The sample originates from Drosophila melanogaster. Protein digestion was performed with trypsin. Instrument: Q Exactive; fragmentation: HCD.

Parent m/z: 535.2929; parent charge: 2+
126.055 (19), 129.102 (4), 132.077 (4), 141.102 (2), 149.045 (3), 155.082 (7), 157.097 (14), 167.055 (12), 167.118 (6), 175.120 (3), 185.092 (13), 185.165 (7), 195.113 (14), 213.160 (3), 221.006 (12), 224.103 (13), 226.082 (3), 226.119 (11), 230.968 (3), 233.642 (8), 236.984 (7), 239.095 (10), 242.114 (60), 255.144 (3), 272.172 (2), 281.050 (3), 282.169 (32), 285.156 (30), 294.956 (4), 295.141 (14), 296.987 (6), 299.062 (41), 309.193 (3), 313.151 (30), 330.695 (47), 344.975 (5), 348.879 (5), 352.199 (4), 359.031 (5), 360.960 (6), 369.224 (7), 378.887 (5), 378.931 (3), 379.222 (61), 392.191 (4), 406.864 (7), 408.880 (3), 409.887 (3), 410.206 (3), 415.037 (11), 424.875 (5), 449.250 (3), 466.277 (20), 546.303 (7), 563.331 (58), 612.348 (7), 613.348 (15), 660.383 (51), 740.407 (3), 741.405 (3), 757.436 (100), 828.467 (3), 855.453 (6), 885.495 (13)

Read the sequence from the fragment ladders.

A neutral mass of 1068.571 Da follows from the precursor at m/z 535.2929 with charge 2+.

y ions read from the C-terminal end; the starting point is water plus a proton (19.018):
y1 175.120: +156.102 = R
y2 272.172: +97.052 = P
y3 369.224: +97.052 = P
y4 466.277: +97.053 = P
y5 563.331: +97.054 = P
y6 660.383: +97.052 = P
y7 757.436: +97.053 = P
y8 828.467: +71.031 = A
y9 885.495: +57.028 = G
Step from the last y ion to MH+: 184.08 = a mass that would fit P + S

The b ladder begins at 1.007 (a proton) and is read from the N-terminus:
b2 185.092: +184.085 = a mass that would fit P + S
b3 242.114: +57.022 = G
b4 313.151: +71.037 = A
b5 410.206: +97.055 = P

These singly charged ions give only part of the sequence: <gap 184.085>GAPPPPPPR.

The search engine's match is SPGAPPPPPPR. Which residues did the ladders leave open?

The gap of 184.085 is SP, calculated 184.085.
The peptide's calculated mass is 1068.572 Da.

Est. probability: 99%
Annotation: {"y7": 757.436, "y7++": 379.222, "b3": 242.114, "y5": 563.331, "y6": 660.383, "y6++": 330.695, "y5++": 282.169, "a4": 285.156, "b4": 313.151, "y4": 466.277, "a2": 157.097, "int. PP": 195.113, "b4-H2O": 295.141, "y9": 885.495, "b2": 185.092, "b3-H2O": 224.103, "int. PGA": 226.119, "y3": 369.224, "int. PG": 155.082, "y5-NH3": 546.303, "int. PP-CO": 167.118, "y3-NH3": 352.199, "b5-H2O": 392.191, "y4-NH3": 449.250, "y8": 828.467, "y2-NH3": 255.144, "b5": 410.206, "y1": 175.120, "y7-NH3": 740.407, "y2": 272.172}